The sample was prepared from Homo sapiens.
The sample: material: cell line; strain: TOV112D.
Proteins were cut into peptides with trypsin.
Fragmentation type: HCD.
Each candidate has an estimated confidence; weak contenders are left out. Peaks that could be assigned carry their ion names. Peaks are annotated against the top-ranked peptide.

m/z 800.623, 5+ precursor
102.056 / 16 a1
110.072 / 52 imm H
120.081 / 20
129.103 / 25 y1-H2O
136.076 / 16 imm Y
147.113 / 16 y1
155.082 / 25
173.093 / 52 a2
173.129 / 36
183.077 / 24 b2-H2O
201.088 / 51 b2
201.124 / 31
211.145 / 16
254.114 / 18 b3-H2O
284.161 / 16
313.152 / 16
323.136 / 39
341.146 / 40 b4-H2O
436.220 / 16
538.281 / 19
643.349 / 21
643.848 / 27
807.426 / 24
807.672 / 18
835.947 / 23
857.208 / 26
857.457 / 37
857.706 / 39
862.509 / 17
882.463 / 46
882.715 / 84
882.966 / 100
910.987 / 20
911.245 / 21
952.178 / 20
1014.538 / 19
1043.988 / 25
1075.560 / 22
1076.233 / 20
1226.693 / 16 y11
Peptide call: EAASLTSLADSVHLQTPLHMAIAYNHPDVVSVILEQK via the M+1 peak, 0.30; alternatively EAASLTSLADSVHLQTPLHMAIAYN[+0.9840]HPDVVSVILEQK, 0.20; alternatively another sequence or form, 0.50
The 1 Da shift has two readings: isotope or deamidation.
Neutral mass: 3998.079 Da (M+1 peak)